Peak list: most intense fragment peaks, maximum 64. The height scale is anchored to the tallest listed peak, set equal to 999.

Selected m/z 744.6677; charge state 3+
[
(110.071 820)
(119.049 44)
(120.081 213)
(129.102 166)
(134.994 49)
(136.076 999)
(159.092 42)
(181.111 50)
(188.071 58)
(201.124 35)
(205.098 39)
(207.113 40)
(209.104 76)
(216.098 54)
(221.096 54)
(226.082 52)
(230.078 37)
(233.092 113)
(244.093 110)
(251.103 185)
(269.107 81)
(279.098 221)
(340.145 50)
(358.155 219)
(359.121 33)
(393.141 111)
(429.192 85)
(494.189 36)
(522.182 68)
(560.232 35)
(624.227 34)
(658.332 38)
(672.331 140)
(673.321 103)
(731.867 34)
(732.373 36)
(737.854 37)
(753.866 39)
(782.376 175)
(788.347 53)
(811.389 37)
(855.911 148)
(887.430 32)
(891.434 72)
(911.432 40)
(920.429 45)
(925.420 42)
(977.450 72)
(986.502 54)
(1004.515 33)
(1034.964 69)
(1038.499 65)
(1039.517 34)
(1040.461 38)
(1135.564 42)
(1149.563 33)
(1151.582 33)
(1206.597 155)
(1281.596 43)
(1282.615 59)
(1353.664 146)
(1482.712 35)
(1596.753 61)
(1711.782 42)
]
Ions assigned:
221.096 y2+
358.155 y3+
429.192 y4+
560.232 y5+
673.321 y6+
788.347 y7+
672.331 y12++
753.866 y13++
782.376 y14++
855.911 y15++
920.429 y16++
977.450 y17++
1034.964 y18++
279.098 b2+
393.141 b3+
522.182 b4+
340.145 y3-H2O+
911.432 y16-H2O++
251.103 a2+
494.189 a4+
181.111 internal AH-CO
205.098 internal FG
209.104 internal AH
216.098 internal NE-CO
226.082 internal NE-H2O
230.078 internal DN
244.093 internal NE
269.107 internal HM
359.121 internal DNE
110.071 imm. H
120.081 imm. F
136.076 imm. Y
Suggested sequence: YDNEFGYSNRVVDLMAHMA
Estimated confidence: 99%
Elemental formula: C97H142N26O31S2; Calculated monoisotopic mass: 2230.9776 Da; Explained intensity: 72%; Protein match: Glyceraldehyde-3-phosphate dehydrogenase (GAPDH, P04406); Position in protein: 314-332; Residues whose order the peaks leave open: S8-V12, M18-A19

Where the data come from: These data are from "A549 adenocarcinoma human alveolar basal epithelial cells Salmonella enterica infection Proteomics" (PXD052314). Species in the dataset: Escherichia coli and Homo sapiens. The sample: strain: A549; material: cells. There was no protease digestion in this experiment. How were the spectra acquired? On Orbitrap Exploris 480, using HCD.